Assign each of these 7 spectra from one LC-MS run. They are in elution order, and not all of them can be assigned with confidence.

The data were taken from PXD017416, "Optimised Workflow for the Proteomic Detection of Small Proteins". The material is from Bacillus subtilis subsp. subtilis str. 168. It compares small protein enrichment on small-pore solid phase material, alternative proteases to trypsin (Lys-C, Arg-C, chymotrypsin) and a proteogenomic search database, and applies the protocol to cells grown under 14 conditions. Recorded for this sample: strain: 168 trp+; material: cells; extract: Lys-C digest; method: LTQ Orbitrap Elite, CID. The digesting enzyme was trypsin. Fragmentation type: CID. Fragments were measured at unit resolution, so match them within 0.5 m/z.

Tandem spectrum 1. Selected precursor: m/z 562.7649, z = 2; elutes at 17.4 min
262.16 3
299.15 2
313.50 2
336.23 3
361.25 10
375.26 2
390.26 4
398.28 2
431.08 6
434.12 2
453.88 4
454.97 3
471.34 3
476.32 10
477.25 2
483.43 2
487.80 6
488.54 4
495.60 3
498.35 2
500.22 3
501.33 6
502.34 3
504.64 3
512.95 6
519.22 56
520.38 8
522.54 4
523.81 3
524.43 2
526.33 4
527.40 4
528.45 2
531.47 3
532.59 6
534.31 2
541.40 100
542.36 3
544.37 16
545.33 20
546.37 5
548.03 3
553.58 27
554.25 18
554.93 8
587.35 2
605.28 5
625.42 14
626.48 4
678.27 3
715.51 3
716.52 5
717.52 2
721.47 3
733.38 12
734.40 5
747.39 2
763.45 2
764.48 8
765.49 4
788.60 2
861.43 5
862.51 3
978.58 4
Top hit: (carb)-GYKQEDVDK
Chance of being right: 85%
Chemical formula: C47H73N13O19
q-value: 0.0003
Protein: Cell cycle protein GpsB (gpsB, P0CI74)
Measured neutral mass: 1123.515 Da
Residues whose order the peaks leave open: G1-Y2
Fragment ions:
parent-H2O 2+: 553.58
y6: 733.38
y3: 361.25
y4: 476.32
b6: 764.48
y5: 605.28
y7: 861.43
y6 iso1: 734.40
b8: 978.58
b6 iso1: 765.49
y7 iso1: 862.51
y2: 262.16
b6-NH3: 747.39
b3-NH3: 375.26
y4 iso1: 477.25
y5-H2O: 587.35

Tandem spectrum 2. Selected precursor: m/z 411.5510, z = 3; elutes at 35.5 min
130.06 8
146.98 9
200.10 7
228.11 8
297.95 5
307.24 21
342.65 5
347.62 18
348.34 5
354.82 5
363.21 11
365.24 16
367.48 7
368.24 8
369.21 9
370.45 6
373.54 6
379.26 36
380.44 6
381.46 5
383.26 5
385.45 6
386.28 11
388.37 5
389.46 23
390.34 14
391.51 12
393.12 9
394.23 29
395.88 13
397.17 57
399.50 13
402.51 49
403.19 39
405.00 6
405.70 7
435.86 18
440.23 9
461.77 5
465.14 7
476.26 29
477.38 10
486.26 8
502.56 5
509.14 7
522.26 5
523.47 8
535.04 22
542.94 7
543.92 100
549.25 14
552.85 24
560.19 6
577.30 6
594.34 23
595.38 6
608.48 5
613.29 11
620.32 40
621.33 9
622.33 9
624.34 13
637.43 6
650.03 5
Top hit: (carb)-RSVYAHLTDK
Chance of being right: 85%
Chemical formula: C53H85N17O17
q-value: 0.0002
Protein: Uncharacterized HTH-type transcriptional regulator YkoM (ykoM, O34949)
Measured neutral mass: 1231.631 Da
Residues whose order the peaks leave open: S2-V3
Fragment ions:
b9 2+: 543.92
b5: 620.32
b6 2+: 379.26
y4: 476.26
y5 2+: 307.24
b7 2+: 435.86
b4: 549.25
y5: 613.29
b3: 386.28
y3: 363.21
y4 iso1: 477.38
b3-NH3: 369.21
y1: 146.98
b5 iso1: 621.33
b8 2+: 486.26
y1-NH3: 130.06
b3-H2O: 368.24
b1: 200.10
y6 2+: 342.65

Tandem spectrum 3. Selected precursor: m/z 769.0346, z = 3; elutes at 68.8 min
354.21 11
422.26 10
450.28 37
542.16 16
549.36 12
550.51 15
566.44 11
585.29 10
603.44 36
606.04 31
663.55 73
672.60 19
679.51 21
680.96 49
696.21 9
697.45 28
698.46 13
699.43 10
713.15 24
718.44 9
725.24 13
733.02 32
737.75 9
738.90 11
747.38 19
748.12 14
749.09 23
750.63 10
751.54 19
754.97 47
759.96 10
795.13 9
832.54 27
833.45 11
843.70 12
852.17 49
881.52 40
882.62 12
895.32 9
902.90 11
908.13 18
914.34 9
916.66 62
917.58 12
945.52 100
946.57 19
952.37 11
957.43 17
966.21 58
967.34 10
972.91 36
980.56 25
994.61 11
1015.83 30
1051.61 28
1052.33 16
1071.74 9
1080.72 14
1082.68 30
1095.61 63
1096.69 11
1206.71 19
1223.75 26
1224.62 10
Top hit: (carb)-C(cam)SAGSRAVIHQDVYDEVVEK
Chance of being right: 90%
Chemical formula: C96H153N29O35S
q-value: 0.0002
Protein: 1-pyrroline-5-carboxylate dehydrogenase (rocA, P39634)
Measured neutral mass: 2304.082 Da
Residues whose order the peaks leave open: S2-A3, G4-V8, E19-K20
Fragment ions:
b9: 945.52
b12 2+: 663.55
y9: 1095.61
b16 2+: 916.66
b17 2+: 966.21
b15 2+: 852.17
y11 2+: 680.96
y7: 881.52
y17 2+: 972.91
y5: 603.44
b11 2+: 606.04
b10: 1082.68
b18 2+: 1015.83
y19 2+: 1051.61
b8: 832.54
y10: 1223.75
y8: 980.56
b13 2+: 713.15
b9 iso1: 946.57
b10 2+: 542.16
y7 iso1: 882.62
b8 iso1: 833.45
y9 iso1: 1096.69
y10 iso1: 1224.62
y6: 718.44
y12 2+: 737.75

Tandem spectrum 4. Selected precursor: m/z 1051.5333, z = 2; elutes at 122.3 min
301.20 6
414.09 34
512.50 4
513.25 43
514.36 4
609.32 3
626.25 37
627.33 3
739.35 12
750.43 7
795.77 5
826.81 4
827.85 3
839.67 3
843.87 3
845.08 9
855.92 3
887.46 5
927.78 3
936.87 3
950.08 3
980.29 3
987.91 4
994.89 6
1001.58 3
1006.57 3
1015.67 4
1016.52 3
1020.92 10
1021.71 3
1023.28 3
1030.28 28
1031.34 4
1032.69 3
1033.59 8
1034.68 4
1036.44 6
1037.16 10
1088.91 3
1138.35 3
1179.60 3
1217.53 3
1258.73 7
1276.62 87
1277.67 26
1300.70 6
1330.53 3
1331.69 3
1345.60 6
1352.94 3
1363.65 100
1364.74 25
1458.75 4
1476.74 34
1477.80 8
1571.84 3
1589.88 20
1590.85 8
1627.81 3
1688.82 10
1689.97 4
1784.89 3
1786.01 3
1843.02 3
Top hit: (carb)-ADAIVLLSPEYHSGMSGALK
Chance of being right: 45%
Next best: (carb)-ADAIVLISPEYHSGMSGALK, probability 45%
Measured neutral mass: 2101.052 Da
Fragment ions for the leading candidate:
y13: 1363.65
y12: 1276.62
b5: 513.25
b6: 626.25
y14: 1476.74
b4: 414.09
y12 iso1: 1277.67
y13 iso1: 1364.74
y15: 1589.88
b7: 739.35
y16: 1688.82
y16 2+: 845.08
y10-NH3: 1033.59
y15 iso1: 1590.85
y14 iso1: 1477.80
y8: 750.43
y12-H2O: 1258.73
y13-H2O: 1345.60
b3: 301.20
y9: 887.46
b5 iso1: 514.36
y14-H2O: 1458.75
y16 iso1: 1689.97
b15: 1627.81
b18: 1843.02
y17-NH3: 1784.89
y17-NH3 iso1: 1786.01
b6 iso1: 627.33
y15-H2O: 1571.84
y11: 1179.60

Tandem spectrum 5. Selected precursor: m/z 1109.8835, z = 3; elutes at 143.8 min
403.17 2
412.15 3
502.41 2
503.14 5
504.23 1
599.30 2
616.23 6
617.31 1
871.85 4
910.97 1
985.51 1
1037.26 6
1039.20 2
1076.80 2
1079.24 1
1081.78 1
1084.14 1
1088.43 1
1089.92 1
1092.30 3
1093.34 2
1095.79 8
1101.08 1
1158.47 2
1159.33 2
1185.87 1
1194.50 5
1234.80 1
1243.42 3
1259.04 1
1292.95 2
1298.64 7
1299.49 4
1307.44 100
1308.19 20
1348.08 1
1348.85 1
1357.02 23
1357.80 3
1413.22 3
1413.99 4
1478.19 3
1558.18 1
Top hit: (carb)-GIC(cam)EIVPEADGQNQMETLSGRIAEALRQAK
Chance of being right: 35%
Measured neutral mass: 3326.629 Da
Fragment ions:
y24 2+: 1307.44
b25 2+ or y25 2+: 1357.02
b5: 616.23
b4: 503.14
y24 3+: 871.85
y27 2+: 1478.19
y26 2+: 1413.22
y21 2+: 1158.47
b5 iso1: 617.31
b4 iso1: 504.23

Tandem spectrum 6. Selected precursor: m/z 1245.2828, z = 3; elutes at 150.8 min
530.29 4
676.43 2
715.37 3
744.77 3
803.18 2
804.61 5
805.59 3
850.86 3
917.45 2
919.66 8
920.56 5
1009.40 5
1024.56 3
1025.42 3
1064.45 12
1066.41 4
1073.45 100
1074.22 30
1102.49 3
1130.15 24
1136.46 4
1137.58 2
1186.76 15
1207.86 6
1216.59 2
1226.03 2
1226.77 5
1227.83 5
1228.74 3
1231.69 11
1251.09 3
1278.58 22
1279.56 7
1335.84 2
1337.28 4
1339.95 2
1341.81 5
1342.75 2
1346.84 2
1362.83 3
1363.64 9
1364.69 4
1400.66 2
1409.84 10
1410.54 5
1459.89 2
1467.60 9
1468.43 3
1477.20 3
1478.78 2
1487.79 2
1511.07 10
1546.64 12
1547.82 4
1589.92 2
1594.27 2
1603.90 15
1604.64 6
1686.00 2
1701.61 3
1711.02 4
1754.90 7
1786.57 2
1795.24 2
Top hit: (carb)-AISDVDASDFDALLIPGGFSPDLLRADDRPGEFAK
Chance of being right: 35%
Measured neutral mass: 3732.827 Da
Fragment ions:
y20 2+: 1073.45
y24 2+: 1278.58
b10: 1064.45
b13: 1363.64
y8: 919.66
b26-H2O 2+: 1341.81
y7: 804.61
y8 iso1: 920.56
b13 iso1: 1364.69
y7 iso1: 805.59
y32-H2O 2+: 1701.61
y19 2+: 1024.56
y31 3+: 1102.49
b7: 715.37
y13 2+: 744.77
y13: 1487.79
b9: 917.45
b15: 1589.92

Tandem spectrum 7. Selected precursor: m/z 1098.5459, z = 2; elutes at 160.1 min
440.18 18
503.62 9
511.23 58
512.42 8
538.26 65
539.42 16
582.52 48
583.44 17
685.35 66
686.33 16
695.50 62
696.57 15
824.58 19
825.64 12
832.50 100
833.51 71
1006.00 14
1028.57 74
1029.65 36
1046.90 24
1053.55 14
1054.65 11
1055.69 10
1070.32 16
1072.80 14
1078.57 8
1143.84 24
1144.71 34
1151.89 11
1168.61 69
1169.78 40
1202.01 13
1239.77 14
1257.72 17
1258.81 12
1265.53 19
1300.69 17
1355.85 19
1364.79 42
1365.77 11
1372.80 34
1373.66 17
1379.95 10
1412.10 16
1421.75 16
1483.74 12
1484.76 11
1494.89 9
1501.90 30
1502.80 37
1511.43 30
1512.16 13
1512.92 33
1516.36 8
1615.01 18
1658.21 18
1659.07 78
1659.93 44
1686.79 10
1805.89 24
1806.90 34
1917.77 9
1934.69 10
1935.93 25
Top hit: (carb)-GLLLAAIEDNDPVFFFEDK
Chance of being right: 90%
Chemical formula: C102H150N22O32
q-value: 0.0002
Protein: Acetoin:2,6-dichlorophenolindophenol oxidoreductase subunit beta (acoB, O34591)
Measured neutral mass: 2195.077 Da
Residues whose order the peaks leave open: G1-L4, E17-K19
Fragment ions:
y6: 832.50
b15: 1659.07
y8: 1028.57
b11: 1168.61
y5: 685.35
y4: 538.26
b7: 695.50
b5: 511.23
b6: 582.52
b15 iso1: 1659.93
b13: 1364.79
b11 iso1: 1169.78
y8 iso1: 1029.65
y11: 1372.80
b16 iso1: 1806.90
y12: 1501.90
b16: 1805.89
b8: 824.58
b12: 1265.53
b4: 440.18
y13: 1615.01
y11 iso1: 1373.66
y10: 1257.72
b6 iso1: 583.44
y5 iso1: 686.33
y4 iso1: 539.42
b7 iso1: 696.57
b10: 1053.55
y12-H2O or a14: 1483.74
b8 iso1: 825.64
y10 iso1: 1258.81
b10 iso1: 1054.65
b13 iso1: 1365.77
b14-NH3: 1494.89
b5 iso1: 512.42